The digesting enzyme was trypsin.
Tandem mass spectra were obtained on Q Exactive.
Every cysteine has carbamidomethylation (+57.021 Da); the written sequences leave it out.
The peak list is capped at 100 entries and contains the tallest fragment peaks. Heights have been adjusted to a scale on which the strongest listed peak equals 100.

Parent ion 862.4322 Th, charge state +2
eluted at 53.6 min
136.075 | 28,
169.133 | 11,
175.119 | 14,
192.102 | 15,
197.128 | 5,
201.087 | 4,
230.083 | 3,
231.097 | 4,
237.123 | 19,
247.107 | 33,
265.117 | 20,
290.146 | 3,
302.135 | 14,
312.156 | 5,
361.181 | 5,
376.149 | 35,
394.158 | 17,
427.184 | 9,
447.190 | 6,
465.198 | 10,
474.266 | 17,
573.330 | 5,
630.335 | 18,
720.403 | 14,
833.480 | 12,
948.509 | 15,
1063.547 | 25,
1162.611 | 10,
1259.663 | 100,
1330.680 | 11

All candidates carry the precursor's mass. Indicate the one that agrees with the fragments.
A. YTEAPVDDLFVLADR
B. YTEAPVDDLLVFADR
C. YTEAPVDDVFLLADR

A.

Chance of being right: 99%
What each peak is:
y1 +R	175.119
y2 +D	290.146
y3 +A	361.181
y4 +L	474.266
y5 +V	573.330
y6 +F	720.403
y7 +L	833.480
y8 +D	948.509
y9 +D	1063.547
y10 +V	1162.611
y11 +P	1259.663
y11^2	630.335
y12 +A	1330.680
b2 +YT	265.117
b3 +E	394.158
b4 +A	465.198
b2-H2O	247.107
b3-H2O	376.149
b4-H2O	447.190
a2	237.123
int. PV-CO	169.133
int. PV	197.128
int. EA	201.087
int. TE	231.097
int. TEA	302.135
int. PVD	312.156
int. PVDD	427.184
immonium Y	136.075